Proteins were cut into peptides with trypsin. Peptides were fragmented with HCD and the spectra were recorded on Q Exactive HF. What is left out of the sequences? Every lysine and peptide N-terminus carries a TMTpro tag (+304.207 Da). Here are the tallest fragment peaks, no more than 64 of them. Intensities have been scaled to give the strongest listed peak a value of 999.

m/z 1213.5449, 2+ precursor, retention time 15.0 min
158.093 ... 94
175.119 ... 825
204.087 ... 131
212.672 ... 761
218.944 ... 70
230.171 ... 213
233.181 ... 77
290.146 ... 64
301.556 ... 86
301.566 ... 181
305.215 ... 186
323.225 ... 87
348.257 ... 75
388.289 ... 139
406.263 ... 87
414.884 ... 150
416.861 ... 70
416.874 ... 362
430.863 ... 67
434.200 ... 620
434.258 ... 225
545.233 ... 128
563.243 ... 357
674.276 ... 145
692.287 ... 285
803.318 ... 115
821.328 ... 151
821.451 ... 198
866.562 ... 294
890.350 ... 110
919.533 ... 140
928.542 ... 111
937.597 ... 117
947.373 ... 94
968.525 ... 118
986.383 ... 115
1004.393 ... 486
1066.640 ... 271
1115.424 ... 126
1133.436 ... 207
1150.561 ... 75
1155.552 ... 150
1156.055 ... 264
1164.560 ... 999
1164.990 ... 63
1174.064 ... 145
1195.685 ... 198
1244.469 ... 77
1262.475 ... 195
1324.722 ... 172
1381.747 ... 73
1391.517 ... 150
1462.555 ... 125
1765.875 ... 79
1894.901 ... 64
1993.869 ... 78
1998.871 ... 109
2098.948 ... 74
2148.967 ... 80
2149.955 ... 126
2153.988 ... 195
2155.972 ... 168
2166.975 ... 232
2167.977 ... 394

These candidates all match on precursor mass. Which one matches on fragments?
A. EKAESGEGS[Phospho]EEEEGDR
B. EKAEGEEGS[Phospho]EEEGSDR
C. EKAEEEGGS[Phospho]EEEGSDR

C

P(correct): 0.99
Assigned peaks: y1 175.119; y2 290.146; y4 434.200; y5 563.243; y6 692.287; y7 821.328; b1 434.258; b2 866.562; b3 937.597; b4 1066.640; b5 1195.685; b6 1324.722; b7 1381.747; y1-NH3 158.093; y5-H2O 545.233; y6-H2O 674.276; y7-H2O 803.318; y8-H3PO4 890.350; y9-H3PO4 947.373; y10-H3PO4 1004.393; y11-H3PO4 1133.436; y12-H3PO4 1262.475; y13-H3PO4 1391.517; y14-H3PO4 1462.555; b11-H3PO4 1765.875; b15-H3PO4 2153.988; a1 406.263; precursor-H3PO4++ 1164.560; cleaved tag 305.215